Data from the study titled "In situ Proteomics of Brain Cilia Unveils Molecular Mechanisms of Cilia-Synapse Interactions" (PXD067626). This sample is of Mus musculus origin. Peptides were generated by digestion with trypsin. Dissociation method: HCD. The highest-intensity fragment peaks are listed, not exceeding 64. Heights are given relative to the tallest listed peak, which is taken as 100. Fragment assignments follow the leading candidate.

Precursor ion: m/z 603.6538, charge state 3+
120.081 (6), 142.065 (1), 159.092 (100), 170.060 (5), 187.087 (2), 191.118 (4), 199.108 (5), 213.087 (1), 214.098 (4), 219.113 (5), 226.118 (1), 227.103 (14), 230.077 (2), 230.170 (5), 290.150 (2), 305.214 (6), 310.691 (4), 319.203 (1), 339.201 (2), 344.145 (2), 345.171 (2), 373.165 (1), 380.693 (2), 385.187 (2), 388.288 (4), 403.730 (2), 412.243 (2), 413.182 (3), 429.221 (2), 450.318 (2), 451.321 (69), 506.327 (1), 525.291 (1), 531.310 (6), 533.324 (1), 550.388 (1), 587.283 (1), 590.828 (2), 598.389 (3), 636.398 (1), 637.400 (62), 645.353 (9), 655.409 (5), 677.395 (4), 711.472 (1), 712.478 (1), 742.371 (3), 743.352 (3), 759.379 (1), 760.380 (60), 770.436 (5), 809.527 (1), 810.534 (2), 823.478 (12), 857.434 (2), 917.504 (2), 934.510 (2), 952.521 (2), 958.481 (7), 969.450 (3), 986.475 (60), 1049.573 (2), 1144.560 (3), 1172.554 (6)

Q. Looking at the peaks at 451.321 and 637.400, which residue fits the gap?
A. The separation is 186.079, consistent with tryptophan (W) at residue mass 186.079.

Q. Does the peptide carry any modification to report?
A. Yep: a TMTpro tag on the N-terminus and a TMTpro tag on K9.

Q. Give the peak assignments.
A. y1 451.32, y2 637.40, y2^2 319.20, y3 823.48, y3^2 412.24, y4 952.52, y5 1049.57, y5^2 525.29, b2 531.31, b3 645.35, b4 760.38, b5 857.43, b6 986.48, b7 1172.55, y2-NH3^2 310.69, y3-NH3^2 403.73, y4-H2O 934.51, b4-H2O 742.37, b4-NH3 743.35, b6-NH3 969.45, a6 958.48, a7 1144.56, int. PE-CO 199.11, int. DP 213.09, int. PE 227.10, int. ND 230.08, int. WW-CO 345.17, int. WW 373.17, int. PEW 413.18, immonium W 159.09, cleaved tag 305.21

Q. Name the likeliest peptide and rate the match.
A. {"[TMTpro]-PENDPEWWK[TMTpro]": "high"}

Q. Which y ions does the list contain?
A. y1, y2, y3, y4 and y5.

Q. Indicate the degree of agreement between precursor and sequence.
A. Calculated m/z 603.6536 implies an error of +0.3 ppm.

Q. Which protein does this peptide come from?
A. SH2/SH3 adapter protein Nck1 (Nck1, Q99M51), residues 223 to 231 (shared; other genes: 1).